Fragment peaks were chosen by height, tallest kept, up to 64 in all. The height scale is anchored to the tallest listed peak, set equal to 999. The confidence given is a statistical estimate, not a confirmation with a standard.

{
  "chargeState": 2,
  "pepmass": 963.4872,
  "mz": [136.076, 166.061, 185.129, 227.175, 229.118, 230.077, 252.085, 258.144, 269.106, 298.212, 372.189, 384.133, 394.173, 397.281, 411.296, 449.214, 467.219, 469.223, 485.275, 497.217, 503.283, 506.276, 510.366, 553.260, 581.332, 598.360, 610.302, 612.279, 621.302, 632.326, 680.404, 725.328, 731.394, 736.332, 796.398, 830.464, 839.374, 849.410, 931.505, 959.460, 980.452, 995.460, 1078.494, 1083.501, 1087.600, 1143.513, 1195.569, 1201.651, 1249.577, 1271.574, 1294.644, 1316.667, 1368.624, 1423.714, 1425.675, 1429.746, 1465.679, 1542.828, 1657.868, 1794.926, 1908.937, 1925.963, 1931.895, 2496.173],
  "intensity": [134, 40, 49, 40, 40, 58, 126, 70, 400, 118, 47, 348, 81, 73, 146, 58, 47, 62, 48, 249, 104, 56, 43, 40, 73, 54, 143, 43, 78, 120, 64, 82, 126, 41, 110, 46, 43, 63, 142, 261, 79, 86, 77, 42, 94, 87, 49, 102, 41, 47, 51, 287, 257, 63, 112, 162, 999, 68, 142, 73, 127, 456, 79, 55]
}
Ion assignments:
503.283  y4
632.326  y5
731.394  y6
830.464  y7
931.505  y8
1087.600  y10
1201.651  y11
1316.667  y12
1429.746  y13
1542.828  y14
1657.868  y15
1794.926  y16
269.106  b2
384.133  b3
497.217  b4
610.302  b5
725.328  b6
839.374  b7
995.460  b9
1195.569  b11
1294.644  b12
258.144  y2-H2O
485.275  y4-H2O
1078.494  b10-H2O
469.223  a4
1925.963  precursor
227.175  internal LI
229.118  internal DL
230.077  internal DN
372.189  internal NGVT
Possible identities: {"MHDLIDNGVTVVENLEK": "99%"}
PTMs: none
Formula: C82H136N22O29S
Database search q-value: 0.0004
Protein match: Syntaxin binding protein 1 (NEMVEDRAFT_v1g98056, A7RYS1)
Protein positions: 17-33

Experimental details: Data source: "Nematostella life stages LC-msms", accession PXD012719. Sample: Nematostella vectensis. Digested with trypsin. Mass spectrometer used: Q Exactive. The peak lists were processed by MaxQuant, which moves fragments of known charge to their 1+ m/z.